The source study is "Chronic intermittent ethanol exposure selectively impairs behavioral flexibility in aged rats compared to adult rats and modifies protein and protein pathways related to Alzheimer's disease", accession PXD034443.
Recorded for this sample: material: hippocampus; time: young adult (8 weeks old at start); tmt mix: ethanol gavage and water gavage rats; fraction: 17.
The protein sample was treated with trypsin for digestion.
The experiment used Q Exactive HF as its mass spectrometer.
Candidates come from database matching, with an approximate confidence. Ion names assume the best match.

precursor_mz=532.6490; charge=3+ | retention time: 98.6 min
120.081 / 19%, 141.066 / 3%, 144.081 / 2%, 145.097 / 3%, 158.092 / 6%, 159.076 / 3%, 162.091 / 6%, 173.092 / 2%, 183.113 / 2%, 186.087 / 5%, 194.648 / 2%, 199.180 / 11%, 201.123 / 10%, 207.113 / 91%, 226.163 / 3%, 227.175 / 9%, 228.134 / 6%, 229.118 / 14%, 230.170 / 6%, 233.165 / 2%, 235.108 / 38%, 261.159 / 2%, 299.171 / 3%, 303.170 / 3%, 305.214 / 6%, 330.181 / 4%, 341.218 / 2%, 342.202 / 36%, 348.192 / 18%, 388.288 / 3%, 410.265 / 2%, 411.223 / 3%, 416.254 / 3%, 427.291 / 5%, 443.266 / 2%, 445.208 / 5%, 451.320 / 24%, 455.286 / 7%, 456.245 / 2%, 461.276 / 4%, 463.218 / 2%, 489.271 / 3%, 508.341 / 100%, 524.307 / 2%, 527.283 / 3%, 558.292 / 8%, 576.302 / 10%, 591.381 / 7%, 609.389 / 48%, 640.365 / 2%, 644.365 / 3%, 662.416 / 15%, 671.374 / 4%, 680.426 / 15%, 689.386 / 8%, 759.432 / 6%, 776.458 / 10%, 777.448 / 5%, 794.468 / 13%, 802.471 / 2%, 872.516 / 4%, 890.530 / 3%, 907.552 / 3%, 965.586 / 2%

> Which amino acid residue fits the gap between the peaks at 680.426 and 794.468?
The spacing comes out at 114.042. That corresponds to asparagine (N), residue mass 114.043.

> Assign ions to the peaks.
y1 at 451.320 | y1²⁺ at 226.163 | y2 at 508.341 | y3 at 609.389 | y4 at 680.426 | y5 at 794.468 | y6 at 907.552 | b2 at 235.108 | b3 at 348.192 | b4 at 461.276 | b5 at 576.302 | b6 at 689.386 | b7 at 802.471 | y3-H2O at 591.381 | y4-H2O at 662.416 | y5-H2O at 776.458 | y5-NH3 at 777.448 | y6-NH3 at 890.530 | b3-H2O at 330.181 | b4-H2O at 443.266 | b5-H2O at 558.292 | b6-H2O at 671.374 | a2 at 207.113 | int. TG-H2O at 141.066 | int. AT-CO at 145.097 | int. NA-CO at 158.092 | int. TG at 159.076 | int. AT at 173.092 | int. NA at 186.087 | int. LL-CO at 199.180 | int. LD-CO at 201.123 | int. LL at 227.175 | int. LN at 228.134 | int. LD at 229.118 | int. FL-CO at 233.165 | int. FL at 261.159 | int. LNA at 299.171 | int. LLN at 341.218 | int. LLD at 342.202 | int. LLDL at 455.286 | int. DLLN at 456.245 | int. FLLD at 489.271 | immonium F at 120.081 | intact tag at 305.214

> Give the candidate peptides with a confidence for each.
1) SFLLDLLNATGK(tmtpro) (0.99)